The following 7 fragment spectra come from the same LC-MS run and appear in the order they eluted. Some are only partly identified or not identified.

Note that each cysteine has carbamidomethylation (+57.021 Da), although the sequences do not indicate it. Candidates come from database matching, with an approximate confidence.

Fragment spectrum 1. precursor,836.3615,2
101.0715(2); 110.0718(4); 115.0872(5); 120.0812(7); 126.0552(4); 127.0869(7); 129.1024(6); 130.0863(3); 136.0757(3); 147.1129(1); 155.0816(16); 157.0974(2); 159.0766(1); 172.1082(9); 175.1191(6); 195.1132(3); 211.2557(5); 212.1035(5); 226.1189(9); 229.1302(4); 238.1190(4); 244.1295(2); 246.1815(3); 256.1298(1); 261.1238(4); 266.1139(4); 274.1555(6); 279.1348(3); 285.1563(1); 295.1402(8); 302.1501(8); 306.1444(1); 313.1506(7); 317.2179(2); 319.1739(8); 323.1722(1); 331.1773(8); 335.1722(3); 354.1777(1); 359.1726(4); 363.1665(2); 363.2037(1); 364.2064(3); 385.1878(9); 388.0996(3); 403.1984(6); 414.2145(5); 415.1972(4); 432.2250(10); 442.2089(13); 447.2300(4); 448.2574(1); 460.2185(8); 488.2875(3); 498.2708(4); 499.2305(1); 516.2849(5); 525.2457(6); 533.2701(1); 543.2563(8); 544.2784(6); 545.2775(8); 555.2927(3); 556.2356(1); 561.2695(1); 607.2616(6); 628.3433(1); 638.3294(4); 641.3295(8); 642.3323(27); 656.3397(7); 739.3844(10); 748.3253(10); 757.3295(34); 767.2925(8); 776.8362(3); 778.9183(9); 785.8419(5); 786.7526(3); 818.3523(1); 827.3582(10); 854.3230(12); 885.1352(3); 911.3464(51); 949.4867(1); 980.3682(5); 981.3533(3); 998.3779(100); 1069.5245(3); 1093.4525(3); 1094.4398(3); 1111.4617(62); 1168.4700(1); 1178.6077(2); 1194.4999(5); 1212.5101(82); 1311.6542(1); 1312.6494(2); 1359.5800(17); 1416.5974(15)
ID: TGPGFTLSGSCCQGSR
Estimated confidence: 90%
Peak labels: immonium Q = 101.0715, immonium F = 120.0812, int. GP-28 = 127.0869, int. GP = 155.0816, b2 = 159.0766, y1 = 175.1191, int. GPG = 212.1035, b3-18 = 238.1190, b3 = 256.1298, a4 = 285.1563, b4-18 = 295.1402, int. PGF = 302.1501, int. GFT = 306.1444, b4 = 313.1506, y3 = 319.1739, int. GPGF = 359.1726, int. PGFT = 403.1984, a5 = 432.2250, b5-18 = 442.2089, y4 = 447.2300, b5 = 460.2185, int. PGFTL = 516.2849, a6 = 533.2701, b6-18 = 543.2563, y10(2+) = 556.2356, b6 = 561.2695, y5 = 607.2616, b7-18 = 656.3397, y14-18(2+) = 748.3253, y14(2+) = 757.3295, y6 = 767.2925, y15-18(2+) = 776.8362, y15(2+) = 785.8419, precursor-18(2+) = 827.3582, y7 = 854.3230, y8 = 911.3464, y9-18 = 980.3682, y9-17 = 981.3533, y9 = 998.3779, y10-18 = 1093.4525, y10-17 = 1094.4398, y10 = 1111.4617, y11-18 = 1194.4999, y11 = 1212.5101, y12 = 1359.5800, y13 = 1416.5974

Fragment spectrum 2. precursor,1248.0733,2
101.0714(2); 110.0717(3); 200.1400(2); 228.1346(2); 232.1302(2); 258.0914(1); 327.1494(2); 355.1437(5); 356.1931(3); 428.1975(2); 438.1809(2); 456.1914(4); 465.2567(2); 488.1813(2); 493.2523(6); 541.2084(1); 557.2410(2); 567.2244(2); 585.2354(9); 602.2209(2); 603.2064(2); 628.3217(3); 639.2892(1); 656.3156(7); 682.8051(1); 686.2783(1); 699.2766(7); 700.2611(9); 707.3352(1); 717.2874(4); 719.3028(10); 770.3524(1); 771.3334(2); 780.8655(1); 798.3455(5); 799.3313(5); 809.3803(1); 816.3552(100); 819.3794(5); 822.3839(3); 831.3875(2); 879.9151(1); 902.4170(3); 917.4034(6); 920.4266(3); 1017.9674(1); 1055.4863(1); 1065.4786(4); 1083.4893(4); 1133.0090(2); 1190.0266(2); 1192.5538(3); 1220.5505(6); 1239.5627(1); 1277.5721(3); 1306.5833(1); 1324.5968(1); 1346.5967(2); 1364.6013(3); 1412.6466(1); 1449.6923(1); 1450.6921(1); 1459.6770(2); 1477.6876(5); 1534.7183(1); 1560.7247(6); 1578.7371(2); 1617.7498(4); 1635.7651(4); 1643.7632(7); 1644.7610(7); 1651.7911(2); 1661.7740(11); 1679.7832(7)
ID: NLQHYYTYHGSLTTPPCTENV
Estimated confidence: 99%
Peak labels: immonium Q = 101.0714, immonium H = 110.0717, a2 = 200.1400, b2 = 228.1346, y2 = 232.1302, int. PC = 258.0914, int. PPC = 355.1437, b3 = 356.1931, int. TPPC = 456.1914, a4 = 465.2567, int. PCTE = 488.1813, b4 = 493.2523, int. PPCTE = 585.2354, int. PCTEN = 602.2209, a5 = 628.3217, b10(2+) = 639.2892, b5 = 656.3156, b11(2+) = 682.8051, int. PPCTEN = 699.2766, y6 = 719.3028, b13-18(2+) = 780.8655, y7-18 = 798.3455, y7-17 = 799.3313, y7 = 816.3552, b6 = 819.3794, b14-18(2+) = 831.3875, b15-18(2+) = 879.9151, b7-18 = 902.4170, y8 = 917.4034, b7 = 920.4266, b8-18 = 1065.4786, b8 = 1083.4893, a9 = 1192.5538, b9 = 1220.5505, precursor-17(2+) = 1239.5627, b10 = 1277.5721, b11-18 = 1346.5967, b11 = 1364.6013, y13 = 1412.6466, a12 = 1449.6923, a12+i = 1450.6921, b12-18 = 1459.6770, b12 = 1477.6876, b13-18 = 1560.7247, b13 = 1578.7371, a14 = 1651.7911, b14-18 = 1661.7740, b14 = 1679.7832

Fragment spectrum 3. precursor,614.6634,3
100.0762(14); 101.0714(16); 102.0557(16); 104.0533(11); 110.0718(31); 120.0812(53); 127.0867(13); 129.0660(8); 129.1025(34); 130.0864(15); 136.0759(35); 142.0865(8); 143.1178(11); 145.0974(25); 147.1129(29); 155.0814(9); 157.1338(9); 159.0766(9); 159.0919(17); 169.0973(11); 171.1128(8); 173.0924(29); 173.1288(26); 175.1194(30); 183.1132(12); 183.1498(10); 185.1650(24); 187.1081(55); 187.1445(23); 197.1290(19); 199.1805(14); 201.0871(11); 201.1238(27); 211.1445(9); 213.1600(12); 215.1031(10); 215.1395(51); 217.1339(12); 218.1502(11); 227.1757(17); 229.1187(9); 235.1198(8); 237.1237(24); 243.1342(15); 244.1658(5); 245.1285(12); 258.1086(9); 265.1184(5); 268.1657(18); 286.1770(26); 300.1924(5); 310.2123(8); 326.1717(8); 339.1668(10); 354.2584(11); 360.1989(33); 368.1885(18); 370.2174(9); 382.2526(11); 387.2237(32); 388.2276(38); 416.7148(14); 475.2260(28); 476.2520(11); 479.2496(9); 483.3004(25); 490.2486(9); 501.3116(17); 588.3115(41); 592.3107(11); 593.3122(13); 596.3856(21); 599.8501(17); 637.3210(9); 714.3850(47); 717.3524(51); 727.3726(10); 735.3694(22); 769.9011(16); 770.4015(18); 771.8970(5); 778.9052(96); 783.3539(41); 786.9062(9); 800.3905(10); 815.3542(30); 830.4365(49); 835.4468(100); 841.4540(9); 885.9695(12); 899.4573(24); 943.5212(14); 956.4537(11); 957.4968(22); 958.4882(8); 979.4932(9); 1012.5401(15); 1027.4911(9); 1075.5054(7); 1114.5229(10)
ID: ATIENN[+0.9840]RVILEIDNAR
Estimated confidence: 80%
Other candidates: ATIEN[+0.9840]NRVILEIDNAR (20%)
The doubt is over which residue is modified.
Peak labels for the first candidate: immonium E = 102.0557, a2 = 145.0974, b2-18 = 155.0814, b2 = 173.0924, y1 = 175.1194, b3-18 = 268.1657, b3 = 286.1770, y3 = 360.1989, y4 = 475.2260, y5 = 588.3115, y10(2+) = 599.8501, y12(2+) = 714.3850, y6 = 717.3524, y13-18(2+) = 769.9011, y13-18(2+)+i = 770.4015, y13(2+) = 778.9052, b7 = 800.3905, y7 = 830.4365, y14(2+) = 835.4468, y15(2+) = 885.9695, b8 = 899.4573, y8 = 943.5212, b9 = 1012.5401

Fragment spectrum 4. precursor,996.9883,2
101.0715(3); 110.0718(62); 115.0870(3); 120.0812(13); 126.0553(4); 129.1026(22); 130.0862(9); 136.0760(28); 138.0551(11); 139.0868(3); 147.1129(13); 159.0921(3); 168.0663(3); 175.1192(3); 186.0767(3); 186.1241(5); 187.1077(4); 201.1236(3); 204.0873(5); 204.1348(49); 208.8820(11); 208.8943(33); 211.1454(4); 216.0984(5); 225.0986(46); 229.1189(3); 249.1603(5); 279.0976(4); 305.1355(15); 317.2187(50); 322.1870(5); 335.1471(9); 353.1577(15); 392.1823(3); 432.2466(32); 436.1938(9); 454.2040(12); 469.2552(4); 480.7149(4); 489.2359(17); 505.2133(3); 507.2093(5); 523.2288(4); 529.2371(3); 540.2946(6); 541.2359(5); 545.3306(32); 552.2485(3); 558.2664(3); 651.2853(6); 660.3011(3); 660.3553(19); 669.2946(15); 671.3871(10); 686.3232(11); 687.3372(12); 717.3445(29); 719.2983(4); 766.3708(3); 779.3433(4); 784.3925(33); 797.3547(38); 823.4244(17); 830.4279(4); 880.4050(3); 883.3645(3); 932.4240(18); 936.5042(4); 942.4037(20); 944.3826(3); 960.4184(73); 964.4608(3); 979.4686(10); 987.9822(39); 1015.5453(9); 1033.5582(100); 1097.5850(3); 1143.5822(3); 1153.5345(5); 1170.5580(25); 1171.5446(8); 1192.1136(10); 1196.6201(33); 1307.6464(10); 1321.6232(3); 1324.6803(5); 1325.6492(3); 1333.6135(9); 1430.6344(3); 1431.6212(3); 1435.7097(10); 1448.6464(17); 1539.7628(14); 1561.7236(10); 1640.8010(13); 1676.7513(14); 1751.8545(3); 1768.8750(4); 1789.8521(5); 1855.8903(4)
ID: HSQTSQQYPLYDLDLGK
Estimated confidence: 99%
Peak labels: immonium Q = 101.0715, immonium H = 110.0718, y1-18 = 129.1026, y1-17 = 130.0862, immonium Y = 136.0760, y1 = 147.1129, y2-18 = 186.1241, y2-17 = 187.1077, int. DL-28 = 201.1236, y2 = 204.1348, int. PL = 211.1454, int. SQ = 216.0984, b2 = 225.0986, int. DL = 229.1189, int. YD = 279.0976, y3 = 317.2187, b3-18 = 335.1471, b3 = 353.1577, int. LYD = 392.1823, y4 = 432.2466, b4-18 = 436.1938, b4 = 454.2040, b8(2+) = 480.7149, int. PLYD = 489.2359, int. YDLD = 507.2093, b5-18 = 523.2288, b9(2+) = 529.2371, b5 = 541.2359, y5 = 545.3306, b6-18 = 651.2853, y6 = 660.3553, b6 = 669.2946, int. PLYDLD = 717.3445, b7-18 = 779.3433, b7 = 797.3547, y7 = 823.4244, a8 = 932.4240, y8 = 936.5042, b8-18 = 942.4037, b8 = 960.4184, precursor-18(2+) = 987.9822, y9-18 = 1015.5453, y9 = 1033.5582, b10-17 = 1153.5345, b10 = 1170.5580, y10 = 1196.6201, y11-17 = 1307.6464, y11 = 1324.6803, b11 = 1333.6135, b12-18 = 1430.6344, b12-17 = 1431.6212, y12-17 = 1435.7097, b12 = 1448.6464, y13 = 1539.7628, b13 = 1561.7236, y14 = 1640.8010, b14 = 1676.7513, y15-17 = 1751.8545, y15 = 1768.8750, b15 = 1789.8521, y16 = 1855.8903

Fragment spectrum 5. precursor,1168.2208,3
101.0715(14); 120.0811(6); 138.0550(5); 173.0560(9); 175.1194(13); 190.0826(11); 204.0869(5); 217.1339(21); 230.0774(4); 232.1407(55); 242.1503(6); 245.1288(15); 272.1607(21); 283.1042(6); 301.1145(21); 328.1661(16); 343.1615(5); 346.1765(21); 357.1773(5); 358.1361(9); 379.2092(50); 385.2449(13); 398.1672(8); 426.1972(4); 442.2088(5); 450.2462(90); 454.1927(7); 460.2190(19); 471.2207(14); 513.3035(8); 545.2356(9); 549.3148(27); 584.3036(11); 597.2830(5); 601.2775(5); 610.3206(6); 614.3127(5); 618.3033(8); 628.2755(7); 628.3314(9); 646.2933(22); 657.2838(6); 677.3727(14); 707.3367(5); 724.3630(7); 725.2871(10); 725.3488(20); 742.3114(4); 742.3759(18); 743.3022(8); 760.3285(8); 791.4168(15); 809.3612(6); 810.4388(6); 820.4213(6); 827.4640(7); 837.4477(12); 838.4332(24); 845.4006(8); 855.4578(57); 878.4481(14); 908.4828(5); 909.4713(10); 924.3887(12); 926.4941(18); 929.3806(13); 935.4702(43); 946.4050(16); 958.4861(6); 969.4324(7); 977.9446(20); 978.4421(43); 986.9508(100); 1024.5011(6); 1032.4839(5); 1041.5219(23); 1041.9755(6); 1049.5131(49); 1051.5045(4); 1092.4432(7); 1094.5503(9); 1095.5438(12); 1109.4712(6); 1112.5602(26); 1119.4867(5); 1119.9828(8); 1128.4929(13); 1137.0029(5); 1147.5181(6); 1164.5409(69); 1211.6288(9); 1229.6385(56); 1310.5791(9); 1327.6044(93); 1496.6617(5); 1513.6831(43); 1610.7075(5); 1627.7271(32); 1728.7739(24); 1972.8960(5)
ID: RN[+0.9840]MVIFRNVVDGQPFTNWYDNGSNQVAFGR
Estimated confidence: 30%
Other candidates: RNMVIFRN[+0.9840]VVDGQPFTNWYDNGSNQVAFGR (20%); RNMVIFRNVVDGQPFTNWYDNGSNQVAFGR as its M+1 isotope (10%); RNMVIFR[+0.9840]NVVDGQPFTNWYDNGSNQVAFGR (10%)
Peak labels for the first candidate: immonium Q = 101.0715, immonium F = 120.0811, int. DG = 173.0560, y1 = 175.1194, int. PF-28 = 217.1339, int. DN = 230.0774, y2 = 232.1407, int. PF = 245.1288, int. DGQ = 301.1145, int. PFT-18 = 328.1661, int. PFT = 346.1765, y3 = 379.2092, int. DGQP = 398.1672, y4 = 450.2462, int. PFTN = 460.2190, y5 = 549.3148, y6 = 677.3727, y7 = 791.4168, int. PFTNWY = 809.3612, y8 = 878.4481, y9 = 935.4702, y17-18(2+) = 977.9446, y17-17(2+) = 978.4421, y17(2+) = 986.9508, y10-17 = 1032.4839, y18-18(2+) = 1041.9755, y10 = 1049.5131, y20-17(2+) = 1128.4929, y20(2+) = 1137.0029, y11-17 = 1147.5181, y11 = 1164.5409, y12-17 = 1310.5791, y12 = 1327.6044, y13-17 = 1496.6617, y13 = 1513.6831, y14-17 = 1610.7075, y14 = 1627.7271, y15 = 1728.7739, y17 = 1972.8960

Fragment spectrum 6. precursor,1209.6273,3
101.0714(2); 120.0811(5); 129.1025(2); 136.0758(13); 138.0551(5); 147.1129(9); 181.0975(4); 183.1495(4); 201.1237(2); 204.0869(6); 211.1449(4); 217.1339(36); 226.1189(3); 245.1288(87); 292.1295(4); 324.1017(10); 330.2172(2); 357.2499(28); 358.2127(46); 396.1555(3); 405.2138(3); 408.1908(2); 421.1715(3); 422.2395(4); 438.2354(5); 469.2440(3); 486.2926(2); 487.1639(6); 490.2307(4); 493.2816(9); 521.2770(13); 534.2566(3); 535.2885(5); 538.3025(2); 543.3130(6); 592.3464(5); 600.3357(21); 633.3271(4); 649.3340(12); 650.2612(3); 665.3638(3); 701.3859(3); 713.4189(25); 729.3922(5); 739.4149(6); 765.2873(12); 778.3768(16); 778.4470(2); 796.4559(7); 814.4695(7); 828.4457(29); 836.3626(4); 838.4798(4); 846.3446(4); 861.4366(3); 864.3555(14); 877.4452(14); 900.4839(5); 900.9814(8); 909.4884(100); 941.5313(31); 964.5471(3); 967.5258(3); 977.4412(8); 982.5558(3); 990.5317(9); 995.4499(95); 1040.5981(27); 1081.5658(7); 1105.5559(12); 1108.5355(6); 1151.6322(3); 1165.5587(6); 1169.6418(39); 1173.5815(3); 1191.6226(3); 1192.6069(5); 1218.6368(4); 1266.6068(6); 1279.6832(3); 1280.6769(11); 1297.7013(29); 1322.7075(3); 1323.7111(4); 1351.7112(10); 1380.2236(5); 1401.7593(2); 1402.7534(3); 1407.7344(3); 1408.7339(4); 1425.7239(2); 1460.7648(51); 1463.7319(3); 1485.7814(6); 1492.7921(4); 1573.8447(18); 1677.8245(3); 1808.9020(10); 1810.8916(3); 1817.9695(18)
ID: DKLHNLNSNWFPAGSKPFIYQEVIDLGGEPIK
Estimated confidence: 90%
Peak labels: immonium Q = 101.0714, immonium F = 120.0811, y1-18 = 129.1025, immonium Y = 136.0758, y1 = 147.1129, int. PI-28 = 183.1495, int. PI = 211.1449, int. FP-28 = 217.1339, b2-18 = 226.1189, int. FP = 245.1288, int. YQ = 292.1295, y3 = 357.2499, int. PFI = 358.2127, int. IYQ = 405.2138, int. YQE = 421.1715, y4 = 486.2926, int. PFIY = 521.2770, int. IYQE = 534.2566, int. PAGSKP = 538.3025, y5 = 543.3130, y6 = 600.3357, int. PFIYQ = 649.3340, y7 = 713.4189, int. PFIYQE = 778.3768, y8 = 828.4457, y16-18(2+) = 900.4839, y16-17(2+) = 900.9814, y16(2+) = 909.4884, y9 = 941.5313, y10 = 1040.5981, y11-18 = 1151.6322, y11 = 1169.6418, y12-18 = 1279.6832, y12-17 = 1280.6769, y12 = 1297.7013, y13 = 1460.7648, y14 = 1573.8447, y16 = 1817.9695

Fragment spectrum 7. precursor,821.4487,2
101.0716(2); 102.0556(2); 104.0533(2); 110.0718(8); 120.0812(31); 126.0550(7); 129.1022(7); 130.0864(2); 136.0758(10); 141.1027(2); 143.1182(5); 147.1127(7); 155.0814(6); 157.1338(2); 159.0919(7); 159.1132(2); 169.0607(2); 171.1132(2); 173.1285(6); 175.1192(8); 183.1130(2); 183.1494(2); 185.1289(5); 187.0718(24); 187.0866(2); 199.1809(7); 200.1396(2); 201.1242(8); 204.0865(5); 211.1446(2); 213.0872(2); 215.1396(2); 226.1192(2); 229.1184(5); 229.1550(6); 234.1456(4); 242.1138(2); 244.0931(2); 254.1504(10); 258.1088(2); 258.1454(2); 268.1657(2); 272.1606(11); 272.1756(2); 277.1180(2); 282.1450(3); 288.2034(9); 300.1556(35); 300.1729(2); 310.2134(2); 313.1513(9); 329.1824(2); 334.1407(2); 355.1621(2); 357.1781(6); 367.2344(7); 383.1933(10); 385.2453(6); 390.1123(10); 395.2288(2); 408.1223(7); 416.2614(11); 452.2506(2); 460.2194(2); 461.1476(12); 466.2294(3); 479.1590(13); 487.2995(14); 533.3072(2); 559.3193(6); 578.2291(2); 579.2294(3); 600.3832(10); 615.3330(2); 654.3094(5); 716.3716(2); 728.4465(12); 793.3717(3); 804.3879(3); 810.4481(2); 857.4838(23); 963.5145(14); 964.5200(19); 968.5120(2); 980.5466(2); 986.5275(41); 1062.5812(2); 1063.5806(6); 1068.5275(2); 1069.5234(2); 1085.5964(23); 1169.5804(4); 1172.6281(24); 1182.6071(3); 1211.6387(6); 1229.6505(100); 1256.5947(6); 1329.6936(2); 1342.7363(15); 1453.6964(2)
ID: Q[+0.9840]GLIGSVEEQLAQLR
Estimated confidence: 99%
Peak labels: immonium Q = 101.0716, a1 = 102.0556, int. GL-28 = 143.1182, int. LA-28 = 157.1338, b2-18 = 169.0607, int. GL = 171.1132, y1 = 175.1192, int. LA = 185.1289, b2 = 187.0718, int. VE-28 = 201.1242, int. VE = 229.1184, int. EQ = 258.1088, int. IGS = 258.1454, a3 = 272.1606, b3-18 = 282.1450, y2 = 288.2034, b3 = 300.1556, b4-18 = 395.2288, y3 = 416.2614, b5-18 = 452.2506, y4 = 487.2995, y5 = 600.3832, y11(2+) = 615.3330, y6 = 728.4465, y7 = 857.4838, y8-18 = 968.5120, y8 = 986.5275, y9 = 1085.5964, y10 = 1172.6281, y11-18 = 1211.6387, y11 = 1229.6505, y12 = 1342.7363

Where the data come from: The biological source of the sample is Homo sapiens. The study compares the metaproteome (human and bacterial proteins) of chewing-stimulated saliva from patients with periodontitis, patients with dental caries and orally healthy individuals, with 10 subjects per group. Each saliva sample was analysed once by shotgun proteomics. Experimental condition: material: stimulated saliva; extract: LysC and trypsin digest; method: nano-LC C18 reversed phase, Q Exactive HF, top12 DDA HCD. For these spectra the fragmentation method was HCD.